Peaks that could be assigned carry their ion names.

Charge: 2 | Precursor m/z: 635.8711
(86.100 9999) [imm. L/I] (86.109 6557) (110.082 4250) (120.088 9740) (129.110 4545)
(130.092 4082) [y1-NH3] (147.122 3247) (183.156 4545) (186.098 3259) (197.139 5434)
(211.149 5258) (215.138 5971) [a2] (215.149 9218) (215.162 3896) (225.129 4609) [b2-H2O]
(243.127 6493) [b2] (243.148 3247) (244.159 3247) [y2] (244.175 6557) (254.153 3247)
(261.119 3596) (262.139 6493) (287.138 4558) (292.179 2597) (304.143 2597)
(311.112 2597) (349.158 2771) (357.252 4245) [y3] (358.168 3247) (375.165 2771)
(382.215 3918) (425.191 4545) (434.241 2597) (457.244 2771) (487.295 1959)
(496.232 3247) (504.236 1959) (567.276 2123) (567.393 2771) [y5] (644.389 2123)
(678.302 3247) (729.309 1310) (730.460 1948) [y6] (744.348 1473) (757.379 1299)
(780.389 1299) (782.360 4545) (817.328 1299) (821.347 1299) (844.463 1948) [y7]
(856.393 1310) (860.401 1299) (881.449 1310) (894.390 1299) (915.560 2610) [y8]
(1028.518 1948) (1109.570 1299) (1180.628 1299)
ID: ELIANYPILPK, 0.99
Modified residues: none
Chemical formula: C61H99N13O16
Precursor mass error: -4.4 ppm
Backbone bonds with an ion: 7 of 10
Residues the ladder does not order: E1-L2, P7-I8, P10-K11

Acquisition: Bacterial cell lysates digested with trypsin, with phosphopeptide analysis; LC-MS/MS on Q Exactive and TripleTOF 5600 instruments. Experimental condition: organism: Helicobacter pylori. Cleaved with trypsin.